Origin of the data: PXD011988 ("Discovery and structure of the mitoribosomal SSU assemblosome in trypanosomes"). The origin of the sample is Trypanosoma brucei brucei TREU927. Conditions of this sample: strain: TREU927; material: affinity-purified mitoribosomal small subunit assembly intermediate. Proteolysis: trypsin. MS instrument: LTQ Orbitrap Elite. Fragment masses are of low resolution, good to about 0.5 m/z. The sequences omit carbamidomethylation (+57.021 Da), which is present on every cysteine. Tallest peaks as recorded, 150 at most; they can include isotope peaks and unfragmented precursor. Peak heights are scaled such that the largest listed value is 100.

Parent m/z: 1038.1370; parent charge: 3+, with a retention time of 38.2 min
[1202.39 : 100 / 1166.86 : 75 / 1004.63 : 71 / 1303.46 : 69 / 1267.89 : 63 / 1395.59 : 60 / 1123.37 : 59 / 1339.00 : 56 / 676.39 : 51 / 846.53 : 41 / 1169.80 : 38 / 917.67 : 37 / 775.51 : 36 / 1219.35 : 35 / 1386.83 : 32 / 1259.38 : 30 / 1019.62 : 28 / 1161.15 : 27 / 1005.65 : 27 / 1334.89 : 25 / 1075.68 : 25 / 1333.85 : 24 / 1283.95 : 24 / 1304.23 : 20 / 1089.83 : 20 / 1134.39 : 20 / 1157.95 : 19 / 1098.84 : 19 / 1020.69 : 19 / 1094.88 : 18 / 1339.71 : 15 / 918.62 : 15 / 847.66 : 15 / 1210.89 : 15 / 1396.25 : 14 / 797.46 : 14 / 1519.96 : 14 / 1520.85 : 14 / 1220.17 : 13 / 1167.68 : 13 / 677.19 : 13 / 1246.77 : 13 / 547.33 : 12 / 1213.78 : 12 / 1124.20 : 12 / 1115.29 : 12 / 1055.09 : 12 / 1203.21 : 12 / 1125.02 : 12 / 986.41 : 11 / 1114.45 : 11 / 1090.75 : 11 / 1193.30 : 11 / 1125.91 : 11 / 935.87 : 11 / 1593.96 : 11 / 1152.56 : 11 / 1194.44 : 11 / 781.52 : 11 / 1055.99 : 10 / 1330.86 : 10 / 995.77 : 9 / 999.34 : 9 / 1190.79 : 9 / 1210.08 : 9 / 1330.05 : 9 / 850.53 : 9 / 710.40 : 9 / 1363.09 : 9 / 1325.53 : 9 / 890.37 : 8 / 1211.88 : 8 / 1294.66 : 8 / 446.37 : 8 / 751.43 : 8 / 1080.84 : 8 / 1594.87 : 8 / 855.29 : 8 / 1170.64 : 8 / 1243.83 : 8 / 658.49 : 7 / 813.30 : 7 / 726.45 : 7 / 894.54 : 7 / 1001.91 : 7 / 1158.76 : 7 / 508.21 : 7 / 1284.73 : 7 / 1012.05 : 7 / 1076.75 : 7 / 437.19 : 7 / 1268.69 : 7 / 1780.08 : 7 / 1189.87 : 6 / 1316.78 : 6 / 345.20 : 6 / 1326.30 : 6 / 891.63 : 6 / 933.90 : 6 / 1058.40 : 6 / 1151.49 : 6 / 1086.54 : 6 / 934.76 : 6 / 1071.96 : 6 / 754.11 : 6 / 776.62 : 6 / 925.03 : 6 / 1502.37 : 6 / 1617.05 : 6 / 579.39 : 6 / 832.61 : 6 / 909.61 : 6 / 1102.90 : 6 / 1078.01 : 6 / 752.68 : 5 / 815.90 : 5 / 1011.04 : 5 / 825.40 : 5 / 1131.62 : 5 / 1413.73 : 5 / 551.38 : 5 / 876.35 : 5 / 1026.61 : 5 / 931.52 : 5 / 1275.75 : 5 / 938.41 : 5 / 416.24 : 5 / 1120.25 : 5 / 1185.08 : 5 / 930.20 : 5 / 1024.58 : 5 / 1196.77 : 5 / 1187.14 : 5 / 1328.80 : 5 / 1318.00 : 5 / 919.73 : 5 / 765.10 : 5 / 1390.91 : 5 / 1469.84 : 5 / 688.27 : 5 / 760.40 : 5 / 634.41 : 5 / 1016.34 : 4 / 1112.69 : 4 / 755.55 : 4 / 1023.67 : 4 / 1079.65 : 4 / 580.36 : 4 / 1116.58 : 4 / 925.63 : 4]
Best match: YCLAAMASGGCTHNVGESGNASAAVETGTLR (99%)
Formula: C125H202N40O47S3; Cleavages seen: 22 of 30; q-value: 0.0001; Source protein: 3-hydroxyacyl-CoA dehydrogenase C-terminal domain-containing protein (Tb10.70.3190, Q38BJ2); Location: 752-782; Order not fixed by the main ion series: Y1-C2, G10-C11, H13-V15, G16-E17, G19-N20, G28-L30
Identified fragments:
- 437.19: b3
- 446.37: y4
- 508.21: b4
- 547.33: y5
- 579.39: b5
- 676.39: y6
- 710.40: b6
- 775.51: y7
- 776.62: y7 isotope
- 781.52: b7
- 797.46: b15++
- 846.53: y8
- 847.66: y8 isotope
- 850.53: b8-H2O
- 890.37: b17++
- 917.67: y9
- 918.62: y9 isotope
- 935.87: y19++
- 986.41: y20++
- 1004.63: y10
- 1005.65: y10 isotope
- 1019.62: b20++
- 1055.09: b21++
- 1075.68: y11
- 1076.75: y11 isotope
- 1094.88: y22++
- 1098.84: b22++
- 1123.37: y23++
- 1134.39: b23++
- 1166.86: y24++
- 1169.80: b24++
- 1193.30: y25-H2O++
- 1202.39: y25++
- 1210.08: b25-H2O++
- 1219.35: b25++
- 1246.77: y13
- 1267.89: y26++
- 1283.95: b26++
- 1303.46: y27++
- 1333.85: y14
- 1339.00: y28++
- 1395.59: y29++
- 1469.84: b30++
- 1519.96: y16
- 1520.85: y16 isotope